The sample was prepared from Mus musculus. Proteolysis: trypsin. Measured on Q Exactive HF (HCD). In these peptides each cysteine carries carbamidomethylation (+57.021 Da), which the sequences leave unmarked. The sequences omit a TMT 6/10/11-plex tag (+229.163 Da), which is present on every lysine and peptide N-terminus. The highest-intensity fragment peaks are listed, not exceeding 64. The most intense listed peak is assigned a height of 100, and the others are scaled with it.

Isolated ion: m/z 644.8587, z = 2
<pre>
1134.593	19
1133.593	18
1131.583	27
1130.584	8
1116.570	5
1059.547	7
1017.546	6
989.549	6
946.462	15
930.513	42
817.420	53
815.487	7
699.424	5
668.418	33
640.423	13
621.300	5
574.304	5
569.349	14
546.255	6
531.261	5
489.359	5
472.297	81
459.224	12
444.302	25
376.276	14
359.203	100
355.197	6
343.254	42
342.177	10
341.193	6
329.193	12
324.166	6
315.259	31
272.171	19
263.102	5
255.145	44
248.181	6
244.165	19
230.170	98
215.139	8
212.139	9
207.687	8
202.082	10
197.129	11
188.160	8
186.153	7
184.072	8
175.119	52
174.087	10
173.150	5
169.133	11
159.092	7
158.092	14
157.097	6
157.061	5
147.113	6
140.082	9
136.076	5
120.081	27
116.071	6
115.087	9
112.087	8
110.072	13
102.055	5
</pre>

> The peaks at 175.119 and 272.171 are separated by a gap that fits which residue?
A gap of 97.052 fits proline (P), residue mass 97.053.

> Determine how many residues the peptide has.
A total of 9 residues.

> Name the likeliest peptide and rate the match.
- LEPVFDSPR (prob. 99%)

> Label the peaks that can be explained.
mz,ion
102.055,immonium E
112.087,immonium R-NH3
120.081,immonium F
158.092,y1-NH3
169.133,internal PV-CO
175.119,y1
197.129,internal PV
230.170,cleaved tag
255.145,y2-NH3
263.102,internal FD
272.171,y2
315.259,a1
341.193,y3-H2O
342.177,y3-NH3
343.254,b1
359.203,y3
444.302,a2
459.224,internal PVFD
472.297,b2
546.255,internal PVFDS
569.349,b3
621.300,y5
640.423,a4
668.418,b4
815.487,b5
817.420,y7
930.513,b6
946.462,y8
989.549,a7
1017.546,b7

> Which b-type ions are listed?
b1, b2, b3, b4, b5, b6 and b7.

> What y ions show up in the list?
y1, y2, y3, y5, y7 and y8.